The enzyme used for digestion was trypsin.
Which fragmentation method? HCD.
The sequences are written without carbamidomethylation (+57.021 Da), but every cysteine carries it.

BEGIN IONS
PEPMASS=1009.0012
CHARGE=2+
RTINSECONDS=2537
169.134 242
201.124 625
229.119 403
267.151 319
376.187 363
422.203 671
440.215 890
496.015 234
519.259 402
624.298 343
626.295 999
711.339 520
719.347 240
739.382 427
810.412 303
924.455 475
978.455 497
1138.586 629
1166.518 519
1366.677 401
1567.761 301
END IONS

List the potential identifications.
DIFFQDITLNVSSNEFK
Conf.: 0.99

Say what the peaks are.
a2 (201.12); b2 (229.12); b3 (376.19); y9^2 (519.26); y5 (624.30); y6 (711.34); y7 (810.41); y8 (924.46); y10 (1138.59); y12 (1366.68)

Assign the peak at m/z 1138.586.
Ion: y10. m/z: 1138.586. Corresponds to the last 10 residues (TLNVSSNEFK), charge 1+.